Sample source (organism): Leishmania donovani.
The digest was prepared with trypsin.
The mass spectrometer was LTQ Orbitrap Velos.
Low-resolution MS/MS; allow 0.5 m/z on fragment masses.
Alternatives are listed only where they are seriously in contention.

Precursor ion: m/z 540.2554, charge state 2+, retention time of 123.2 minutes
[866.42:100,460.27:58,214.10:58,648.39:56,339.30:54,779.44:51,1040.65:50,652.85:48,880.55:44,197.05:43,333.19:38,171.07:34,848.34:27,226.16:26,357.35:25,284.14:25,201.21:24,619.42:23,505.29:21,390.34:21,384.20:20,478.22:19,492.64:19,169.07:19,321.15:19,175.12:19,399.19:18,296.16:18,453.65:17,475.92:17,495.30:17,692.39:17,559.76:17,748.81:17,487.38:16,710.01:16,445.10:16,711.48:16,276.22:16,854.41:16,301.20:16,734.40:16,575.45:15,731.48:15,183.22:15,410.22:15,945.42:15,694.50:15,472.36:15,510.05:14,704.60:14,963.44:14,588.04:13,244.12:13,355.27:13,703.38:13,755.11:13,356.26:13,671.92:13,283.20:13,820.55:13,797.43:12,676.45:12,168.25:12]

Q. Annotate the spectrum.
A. b2-NH3 197.05, b2 214.10, b3-H2O 283.20, b3-NH3 284.14, b3 301.20, y2 333.19, y5++ 390.34, y4 648.39, y5 779.44, y6 866.42, y7-NH3 963.44

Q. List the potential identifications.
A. VNSMEWWK
Confidence: high

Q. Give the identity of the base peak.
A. The ion y6 accounts for m/z 866.42: the last 6 residues (SMEWWK), charge 1+.

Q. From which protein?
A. Nuclear migration protein nudC (CGC21_4640, A0A504XG29), residues 383 to 390 (shared; other genes: 2).

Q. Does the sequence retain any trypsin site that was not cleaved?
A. None.

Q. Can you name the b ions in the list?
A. b2 and b3.